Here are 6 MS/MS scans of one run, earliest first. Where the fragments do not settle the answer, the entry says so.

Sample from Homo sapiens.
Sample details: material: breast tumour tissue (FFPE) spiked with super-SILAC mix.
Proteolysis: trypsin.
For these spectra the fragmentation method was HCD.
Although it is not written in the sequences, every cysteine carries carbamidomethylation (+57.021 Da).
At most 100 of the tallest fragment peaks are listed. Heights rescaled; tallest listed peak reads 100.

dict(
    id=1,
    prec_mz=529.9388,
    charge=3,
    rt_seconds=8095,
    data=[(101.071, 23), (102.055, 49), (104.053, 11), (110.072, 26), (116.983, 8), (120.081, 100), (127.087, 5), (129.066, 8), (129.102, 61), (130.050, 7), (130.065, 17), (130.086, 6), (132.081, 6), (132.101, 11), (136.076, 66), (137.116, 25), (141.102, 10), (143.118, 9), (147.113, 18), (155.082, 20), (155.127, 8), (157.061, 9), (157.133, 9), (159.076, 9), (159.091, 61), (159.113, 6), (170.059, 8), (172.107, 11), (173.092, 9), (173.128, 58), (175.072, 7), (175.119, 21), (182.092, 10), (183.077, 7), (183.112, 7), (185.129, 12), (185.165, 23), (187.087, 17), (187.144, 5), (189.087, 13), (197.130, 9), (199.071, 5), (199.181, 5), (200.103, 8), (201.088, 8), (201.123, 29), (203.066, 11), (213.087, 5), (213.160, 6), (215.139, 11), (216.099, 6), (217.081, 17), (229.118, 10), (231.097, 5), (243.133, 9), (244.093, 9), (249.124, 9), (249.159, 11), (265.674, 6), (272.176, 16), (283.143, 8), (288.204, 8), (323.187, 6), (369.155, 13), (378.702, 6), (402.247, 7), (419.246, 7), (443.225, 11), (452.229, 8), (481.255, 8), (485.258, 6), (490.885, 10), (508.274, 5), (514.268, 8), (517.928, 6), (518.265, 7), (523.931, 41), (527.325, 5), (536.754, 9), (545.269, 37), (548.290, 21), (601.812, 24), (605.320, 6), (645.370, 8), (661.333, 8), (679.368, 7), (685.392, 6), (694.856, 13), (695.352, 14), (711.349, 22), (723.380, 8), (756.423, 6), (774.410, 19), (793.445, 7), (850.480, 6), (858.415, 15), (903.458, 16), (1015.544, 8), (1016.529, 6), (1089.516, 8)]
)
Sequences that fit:
#1 QAWLWEEDKNLR (99%)
Fragment ions: 175.119: y1+, 288.204: y2+, 402.247: y3+, 265.674: y4++, 645.370: y5+, 323.187: y5++, 774.410: y6+, 903.458: y7+, 452.229: y7++, 545.269: y8++, 601.812: y9++, 694.856: y10++, 200.103: b2+, 378.702: y6-H2O++, 443.225: y7-H2O++, 536.754: y8-NH3++, 182.092: b2-H2O+, 183.077: b2-NH3+, 369.155: b3-NH3+, 481.255: b4-H2O+, 101.071: a1+, 172.107: a2+, 523.931: prec-H2O+++, 102.055: imm. E, 159.091: imm. W, 695.352: y10++ 13C

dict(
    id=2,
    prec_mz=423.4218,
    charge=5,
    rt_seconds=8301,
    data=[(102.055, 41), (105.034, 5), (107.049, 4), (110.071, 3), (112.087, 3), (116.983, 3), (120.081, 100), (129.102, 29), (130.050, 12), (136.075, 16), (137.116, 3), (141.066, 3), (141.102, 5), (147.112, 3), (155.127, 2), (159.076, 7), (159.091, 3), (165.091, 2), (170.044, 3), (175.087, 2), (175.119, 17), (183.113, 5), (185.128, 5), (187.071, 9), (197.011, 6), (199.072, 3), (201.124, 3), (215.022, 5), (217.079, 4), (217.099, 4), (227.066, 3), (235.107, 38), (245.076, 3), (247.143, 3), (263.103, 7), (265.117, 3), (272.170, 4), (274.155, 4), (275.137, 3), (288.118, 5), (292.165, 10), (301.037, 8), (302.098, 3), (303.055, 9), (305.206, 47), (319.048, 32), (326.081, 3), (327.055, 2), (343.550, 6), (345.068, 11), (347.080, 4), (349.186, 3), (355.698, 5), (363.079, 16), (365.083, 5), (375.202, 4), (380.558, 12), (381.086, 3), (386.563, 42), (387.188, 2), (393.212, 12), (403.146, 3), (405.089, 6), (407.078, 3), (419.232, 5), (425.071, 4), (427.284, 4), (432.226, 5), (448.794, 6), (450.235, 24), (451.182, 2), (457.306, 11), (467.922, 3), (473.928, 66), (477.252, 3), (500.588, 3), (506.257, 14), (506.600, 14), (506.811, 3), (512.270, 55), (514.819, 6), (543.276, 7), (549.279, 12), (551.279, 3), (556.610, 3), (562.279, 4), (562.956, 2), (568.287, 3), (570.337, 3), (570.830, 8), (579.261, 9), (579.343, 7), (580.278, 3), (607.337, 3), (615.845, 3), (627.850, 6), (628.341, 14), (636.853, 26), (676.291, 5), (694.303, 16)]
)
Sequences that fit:
#1 KYTGEDFDEDLRTVLRR (99%)
Fragment ions: 175.119: y1+, 457.306: y7++, 305.206: y7+++, 514.819: y8++, 343.550: y8+++, 579.343: y9++, 386.563: y9+++, 636.853: y10++, 473.928: y11+++, 512.270: y12+++, 292.165: b2+, 393.212: b3+, 450.235: b4+, 694.303: b6+, 448.794: y7-NH3++, 570.337: y9-H2O++, 570.830: y9-NH3++, 627.850: y10-H2O++, 628.341: y10-NH3++, 274.155: b2-H2O+, 275.137: b2-NH3+, 375.202: b3-H2O+, 432.226: b4-H2O+, 676.291: b6-H2O+, 141.066: TG-H2O internal, 159.076: TG internal, 183.113: TV-H2O internal, 187.071: GE internal, 201.124: TV internal, 217.079: ED-CO internal, 227.066: ED-H2O internal, 235.107: DF-CO internal, 245.076: ED internal, 263.103: DF internal, 265.117: YT internal, 288.118: TGE internal, 302.098: GED internal, 403.146: TGED internal, 451.182: YTGE internal, 102.055: imm. E, 112.087: imm. R-NH3, 120.081: imm. F, 136.075: imm. Y

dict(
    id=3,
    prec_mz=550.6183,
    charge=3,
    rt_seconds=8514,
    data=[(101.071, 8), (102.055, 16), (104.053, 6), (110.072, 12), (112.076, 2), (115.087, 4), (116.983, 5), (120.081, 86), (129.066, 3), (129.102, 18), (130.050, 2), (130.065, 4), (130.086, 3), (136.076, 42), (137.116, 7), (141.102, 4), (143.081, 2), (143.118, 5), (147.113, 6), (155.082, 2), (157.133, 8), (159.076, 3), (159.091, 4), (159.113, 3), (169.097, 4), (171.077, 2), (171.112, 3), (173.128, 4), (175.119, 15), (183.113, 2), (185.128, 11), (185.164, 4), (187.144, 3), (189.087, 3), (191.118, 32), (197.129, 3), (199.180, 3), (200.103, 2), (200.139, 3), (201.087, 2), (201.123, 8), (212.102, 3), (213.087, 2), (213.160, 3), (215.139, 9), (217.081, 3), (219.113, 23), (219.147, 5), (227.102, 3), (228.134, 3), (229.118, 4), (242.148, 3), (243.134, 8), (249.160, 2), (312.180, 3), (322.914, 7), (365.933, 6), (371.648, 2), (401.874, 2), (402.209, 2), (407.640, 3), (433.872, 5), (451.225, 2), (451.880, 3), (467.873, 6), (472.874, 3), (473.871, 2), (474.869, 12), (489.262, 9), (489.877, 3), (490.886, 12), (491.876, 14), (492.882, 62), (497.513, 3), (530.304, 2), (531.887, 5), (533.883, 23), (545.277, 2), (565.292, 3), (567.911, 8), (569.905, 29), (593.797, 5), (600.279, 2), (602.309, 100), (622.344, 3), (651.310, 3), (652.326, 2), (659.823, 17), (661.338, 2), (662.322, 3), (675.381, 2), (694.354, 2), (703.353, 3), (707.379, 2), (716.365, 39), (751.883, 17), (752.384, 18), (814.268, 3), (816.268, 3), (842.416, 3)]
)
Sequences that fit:
#1 FAIDPELRGAEFER (99%)
Fragment ions: 175.119: y1+, 451.225: y3+, 651.310: y5+, 489.262: y8++, 602.309: y10++, 659.823: y11++, 716.365: y12++, 751.883: y13++, 219.113: b2+, 593.797: y10-NH3++, 191.118: a2+, 102.055: imm. E, 120.081: imm. F, 752.384: y13++ 13C

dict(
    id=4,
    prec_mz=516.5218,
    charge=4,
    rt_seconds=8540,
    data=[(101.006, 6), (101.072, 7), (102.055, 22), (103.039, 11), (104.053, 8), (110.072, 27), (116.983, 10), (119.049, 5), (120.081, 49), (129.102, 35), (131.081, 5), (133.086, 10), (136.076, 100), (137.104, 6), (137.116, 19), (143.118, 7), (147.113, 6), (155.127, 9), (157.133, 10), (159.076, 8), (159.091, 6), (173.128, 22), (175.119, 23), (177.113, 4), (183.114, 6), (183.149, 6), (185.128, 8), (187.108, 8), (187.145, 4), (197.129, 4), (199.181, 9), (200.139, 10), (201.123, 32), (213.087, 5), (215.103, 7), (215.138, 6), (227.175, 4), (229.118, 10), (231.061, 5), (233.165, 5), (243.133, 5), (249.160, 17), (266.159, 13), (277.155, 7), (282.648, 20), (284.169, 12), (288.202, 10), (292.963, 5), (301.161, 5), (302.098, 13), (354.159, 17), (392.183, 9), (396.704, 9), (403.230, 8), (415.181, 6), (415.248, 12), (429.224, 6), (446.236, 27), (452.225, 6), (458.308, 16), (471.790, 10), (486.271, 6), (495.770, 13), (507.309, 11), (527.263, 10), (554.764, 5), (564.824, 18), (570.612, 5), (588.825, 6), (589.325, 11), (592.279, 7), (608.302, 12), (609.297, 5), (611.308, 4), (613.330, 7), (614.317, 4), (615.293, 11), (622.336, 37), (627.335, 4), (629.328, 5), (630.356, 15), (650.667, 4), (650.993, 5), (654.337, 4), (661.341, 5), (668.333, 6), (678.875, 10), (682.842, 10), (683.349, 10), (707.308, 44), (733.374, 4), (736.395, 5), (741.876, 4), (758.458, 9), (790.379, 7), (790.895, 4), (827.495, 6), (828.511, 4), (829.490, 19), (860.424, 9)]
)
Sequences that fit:
#1 SGRQYDIDDAIAKNLIDR (99%)
Fragment ions: 175.119: y1+, 403.230: y3+, 630.356: y5+, 758.458: y6+, 829.490: y7+, 415.248: y7++, 471.790: y8++, 507.309: y9++, 564.824: y10++, 622.336: y11++, 678.875: y12++, 736.395: y13++, 301.161: b3+, 429.224: b4+, 592.279: b5+, 707.308: b6+, 354.159: b6++, 613.330: y5-NH3+, 302.098: DDA internal, 392.183: YDI internal, 415.181: IDDA internal, 101.072: imm. Q, 136.076: imm. Y

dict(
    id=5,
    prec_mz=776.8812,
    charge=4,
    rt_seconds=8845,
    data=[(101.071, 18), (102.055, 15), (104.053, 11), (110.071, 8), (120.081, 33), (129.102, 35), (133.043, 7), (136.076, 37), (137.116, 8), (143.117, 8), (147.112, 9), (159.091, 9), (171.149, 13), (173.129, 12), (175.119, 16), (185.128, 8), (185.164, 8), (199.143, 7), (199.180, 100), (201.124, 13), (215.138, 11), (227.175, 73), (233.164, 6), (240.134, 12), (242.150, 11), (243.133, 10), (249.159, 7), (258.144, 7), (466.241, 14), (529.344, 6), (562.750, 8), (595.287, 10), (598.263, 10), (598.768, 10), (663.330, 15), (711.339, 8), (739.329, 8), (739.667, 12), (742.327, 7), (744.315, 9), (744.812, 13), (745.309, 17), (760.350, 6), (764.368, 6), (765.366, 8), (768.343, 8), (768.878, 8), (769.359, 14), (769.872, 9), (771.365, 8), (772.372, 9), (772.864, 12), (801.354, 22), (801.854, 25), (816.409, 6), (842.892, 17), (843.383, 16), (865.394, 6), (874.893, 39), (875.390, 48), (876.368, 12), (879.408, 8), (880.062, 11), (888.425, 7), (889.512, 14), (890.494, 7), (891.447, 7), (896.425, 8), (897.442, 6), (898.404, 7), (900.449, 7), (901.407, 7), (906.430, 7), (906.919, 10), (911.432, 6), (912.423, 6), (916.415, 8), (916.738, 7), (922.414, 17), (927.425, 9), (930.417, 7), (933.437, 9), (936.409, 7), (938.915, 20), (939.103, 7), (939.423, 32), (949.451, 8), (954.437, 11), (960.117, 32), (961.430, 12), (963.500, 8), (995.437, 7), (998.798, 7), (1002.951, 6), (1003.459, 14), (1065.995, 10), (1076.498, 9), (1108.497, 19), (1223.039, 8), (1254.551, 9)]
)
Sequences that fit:
#1 LLIEKYEPNQQFLERDQMSM(ox)EGFSR (75%)
#2 LLIEKYEPNQQFLERDQM(ox)SMEGFSR (25%)
Fragment ions under the best match: 175.119: y1+, 466.241: y4+, 595.287: y5+, 742.327: y6+, 744.812: y12++, 801.354: y13++, 874.893: y14++, 938.915: y15++, 1002.951: y16++, 1108.497: y18++, 739.329: y18+++, 1254.551: y20++, 879.408: y21+++, 922.414: y22+++, 960.117: y23+++, 227.175: b2+, 889.512: b7+, 769.359: y13-CH4SO++, 842.892: y14-CH4SO++, 906.919: y15-CH4SO++, 930.417: y15-NH3++, 1076.498: y18-CH4SO++, 199.180: a2+, 772.372: prec-H2O++++, 101.071: imm. Q, 102.055: imm. E, 104.053: imm. M, 120.081: imm. F, 136.076: imm. Y, 739.667: y18+++ 13C, 745.309: y12++ 13C, 801.854: y13++ 13C, 875.390: y14++ 13C, 939.423: y15++ 13C, 1003.459: y16++ 13C

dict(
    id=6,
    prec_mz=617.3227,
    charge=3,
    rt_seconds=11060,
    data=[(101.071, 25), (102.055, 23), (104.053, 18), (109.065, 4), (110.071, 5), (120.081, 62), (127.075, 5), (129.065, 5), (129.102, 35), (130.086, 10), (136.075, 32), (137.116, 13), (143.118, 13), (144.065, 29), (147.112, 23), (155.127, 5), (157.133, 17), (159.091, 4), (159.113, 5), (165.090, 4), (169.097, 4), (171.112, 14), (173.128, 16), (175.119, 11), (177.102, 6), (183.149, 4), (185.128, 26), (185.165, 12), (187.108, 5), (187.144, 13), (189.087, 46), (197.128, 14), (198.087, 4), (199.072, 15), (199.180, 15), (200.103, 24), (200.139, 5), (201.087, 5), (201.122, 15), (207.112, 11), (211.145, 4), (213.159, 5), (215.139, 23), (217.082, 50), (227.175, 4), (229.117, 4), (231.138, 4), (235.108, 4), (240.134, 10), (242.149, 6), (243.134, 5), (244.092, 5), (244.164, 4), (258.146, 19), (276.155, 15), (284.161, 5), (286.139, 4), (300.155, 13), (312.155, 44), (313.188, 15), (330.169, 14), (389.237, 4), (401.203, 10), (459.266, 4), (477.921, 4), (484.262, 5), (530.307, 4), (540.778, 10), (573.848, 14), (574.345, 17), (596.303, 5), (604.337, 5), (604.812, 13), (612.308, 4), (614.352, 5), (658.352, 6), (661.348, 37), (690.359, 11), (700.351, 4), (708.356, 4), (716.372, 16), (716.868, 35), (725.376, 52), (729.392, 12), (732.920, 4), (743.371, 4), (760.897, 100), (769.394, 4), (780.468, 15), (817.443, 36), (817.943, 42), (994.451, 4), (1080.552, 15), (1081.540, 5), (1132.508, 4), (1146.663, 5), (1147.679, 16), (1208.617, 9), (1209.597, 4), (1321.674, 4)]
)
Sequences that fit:
#1 DTLAQLQDCFRLIEK (99%)
Fragment ions: 147.112: y1+, 276.155: y2+, 389.237: y3+, 1080.552: y8+, 540.778: y8++, 1208.617: y9+, 604.812: y9++, 1321.674: y10+, 661.348: y10++, 725.376: y11++, 760.897: y12++, 817.443: y13++, 217.082: b2+, 330.169: b3+, 401.203: b4+, 129.102: y1-H2O+, 130.086: y1-NH3+, 258.146: y2-H2O+, 596.303: y9-NH3++, 716.372: y11-H2O++, 716.868: y11-NH3++, 199.072: b2-H2O+, 312.155: b3-H2O+, 189.087: a2+, 157.133: LA-CO internal, 185.128: LA internal, 187.144: TL-CO internal, 197.128: TL-H2O internal, 199.180: LI-CO internal, 200.103: AQ internal, 215.139: TL internal, 227.175: LI internal, 242.149: QL internal, 243.134: IE internal, 244.092: QD internal, 313.188: LAQ internal, 101.071: imm. Q, 102.055: imm. E, 120.081: imm. F, 817.943: y13++ 13C